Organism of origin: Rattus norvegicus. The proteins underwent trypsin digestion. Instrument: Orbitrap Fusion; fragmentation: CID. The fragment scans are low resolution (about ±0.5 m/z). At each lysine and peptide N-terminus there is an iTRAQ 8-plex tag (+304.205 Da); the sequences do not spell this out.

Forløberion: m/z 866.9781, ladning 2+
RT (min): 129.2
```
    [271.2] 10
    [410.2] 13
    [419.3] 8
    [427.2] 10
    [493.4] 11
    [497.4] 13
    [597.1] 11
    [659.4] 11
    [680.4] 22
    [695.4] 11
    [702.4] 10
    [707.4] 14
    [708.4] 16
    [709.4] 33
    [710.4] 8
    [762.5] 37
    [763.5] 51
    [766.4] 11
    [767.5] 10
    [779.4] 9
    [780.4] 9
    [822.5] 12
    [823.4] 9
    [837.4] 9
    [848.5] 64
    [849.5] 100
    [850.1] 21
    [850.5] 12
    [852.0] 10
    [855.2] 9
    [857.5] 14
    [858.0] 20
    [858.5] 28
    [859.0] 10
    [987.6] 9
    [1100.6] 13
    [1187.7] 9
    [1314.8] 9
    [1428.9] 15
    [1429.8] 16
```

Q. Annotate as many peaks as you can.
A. y5 at 659.4, y8 at 987.6, y9 at 1100.6, y11 at 1314.8, b1 at 419.3, b8 at 1187.7, y2-NH3 at 271.2, b5-NH3 at 857.5, b10-NH3 at 1428.9, p-H2O(2+) at 858.0, b10-NH3+i at 1429.8

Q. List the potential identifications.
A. NTLLQAELEELR [almost certain]

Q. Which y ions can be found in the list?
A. y5, y8, y9 and y11.

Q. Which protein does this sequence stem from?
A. Myosin-6 (Myh6, P02563), residues 1679 to 1690 (shared; other genes: 1).